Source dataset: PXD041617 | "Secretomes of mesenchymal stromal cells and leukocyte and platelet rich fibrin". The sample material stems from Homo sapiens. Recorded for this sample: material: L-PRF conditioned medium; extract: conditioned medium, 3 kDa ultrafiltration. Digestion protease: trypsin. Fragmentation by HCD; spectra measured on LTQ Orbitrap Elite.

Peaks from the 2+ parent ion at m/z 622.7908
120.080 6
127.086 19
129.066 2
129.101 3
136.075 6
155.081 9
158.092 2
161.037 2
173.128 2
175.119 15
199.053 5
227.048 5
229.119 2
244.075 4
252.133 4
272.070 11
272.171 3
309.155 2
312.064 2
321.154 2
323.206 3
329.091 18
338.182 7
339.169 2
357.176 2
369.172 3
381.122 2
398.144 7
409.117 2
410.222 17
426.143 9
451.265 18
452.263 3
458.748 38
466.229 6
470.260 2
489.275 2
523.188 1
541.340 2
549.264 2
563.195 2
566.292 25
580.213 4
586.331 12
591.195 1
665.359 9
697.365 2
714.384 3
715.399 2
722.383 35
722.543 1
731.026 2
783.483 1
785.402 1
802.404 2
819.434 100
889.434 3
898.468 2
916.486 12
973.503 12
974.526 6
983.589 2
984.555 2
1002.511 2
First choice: C(cam)Q(-nh3)GPPGVDLYR [90%]
Modifications: carbamidomethylation on C1 and ammonia loss on Q2 | Molecular formula: C54H81N15O17S | Calculated monoisotopic mass: 1243.5656 Da | Precursor mass error: +1.2 ppm | Source protein: Platelet glycoprotein VI (GP6, Q9HCN6) | Protein positions: 48-58 | Order not shown by the fragments: C1-Q2
Fragment matches: internal GP-CO = 127.09, Imm-Y = 136.08, internal GP = 155.08, y1-NH3 = 158.09, y1 = 175.12, internal DL = 229.12, a2 = 244.08, internal GPP = 252.13, b2 = 272.07, internal GPPG = 309.16, b3-NH3 = 312.06, y2-NH3 = 321.15, b3 = 329.09, y2 = 338.18, b4-NH3 = 409.12, y7²⁺ = 410.22, b4 = 426.14, y3 = 451.27, y8²⁺ = 458.75, internal PPGVD = 466.23, y4-NH3 = 549.26, b6-NH3 = 563.20, y4 = 566.29, b6 = 580.21, y5 = 665.36, y6 = 722.38, y7-NH3 = 802.40, y7 = 819.43, y8-H2O = 898.47, y8 = 916.49, y9 = 973.50